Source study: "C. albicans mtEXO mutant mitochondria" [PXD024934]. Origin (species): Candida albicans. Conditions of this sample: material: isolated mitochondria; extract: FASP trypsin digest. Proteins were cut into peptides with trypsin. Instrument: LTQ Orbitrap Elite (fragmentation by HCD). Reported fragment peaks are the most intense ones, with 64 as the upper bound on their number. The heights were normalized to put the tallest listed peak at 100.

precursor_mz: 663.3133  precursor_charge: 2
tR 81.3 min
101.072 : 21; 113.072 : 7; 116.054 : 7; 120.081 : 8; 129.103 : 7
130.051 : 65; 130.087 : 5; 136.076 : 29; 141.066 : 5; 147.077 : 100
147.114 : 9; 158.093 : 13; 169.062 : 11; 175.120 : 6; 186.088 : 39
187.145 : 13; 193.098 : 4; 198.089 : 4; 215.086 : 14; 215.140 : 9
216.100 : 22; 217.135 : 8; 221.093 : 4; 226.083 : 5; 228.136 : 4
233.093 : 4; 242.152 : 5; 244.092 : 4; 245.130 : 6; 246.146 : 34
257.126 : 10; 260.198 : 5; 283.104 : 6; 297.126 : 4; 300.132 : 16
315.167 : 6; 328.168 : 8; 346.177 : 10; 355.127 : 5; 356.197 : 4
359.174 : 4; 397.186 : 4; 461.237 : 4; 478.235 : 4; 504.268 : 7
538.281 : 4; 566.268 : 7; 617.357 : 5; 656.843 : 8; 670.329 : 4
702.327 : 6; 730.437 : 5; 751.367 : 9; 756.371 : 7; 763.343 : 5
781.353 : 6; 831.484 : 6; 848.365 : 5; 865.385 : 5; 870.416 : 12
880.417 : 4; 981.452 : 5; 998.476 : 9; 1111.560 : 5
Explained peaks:
y1: 147.077
y2: 246.146
y4: 461.237
b2: 186.088
b3: 300.132
b4: 397.186
b7: 702.327
b8: 865.385
y1-NH3: 130.051
y2-H2O: 228.136
y3-H2O: 356.197
b2-NH3: 169.062
b3-NH3: 283.104
b8-NH3: 848.365
a2: 158.093
int GY-CO: 193.098
int SQ-H2O: 198.089
int SQ: 216.100
int PF-CO: 217.135
int GY: 221.093
int PF: 245.130
int SQV: 315.167
int PFT-H2O: 328.168
int PFT: 346.177
int NPF: 359.174
int YSQV: 478.235
int PFTGY: 566.268
Imm-Q: 101.072
Imm-F: 120.081
Imm-Y: 136.076
Proposed peptide: NANPFTGYSQVQ
Estimated confidence: almost certain
Other contenders: none in contention
Monoisotopic mass: 1324.6048 Da
Error: +5.5 ppm
Matched intensity: 67%
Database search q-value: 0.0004
Protein match: Cytochrome c oxidase subunit Va (COX5, Q5APK5)
Position in protein: 154-165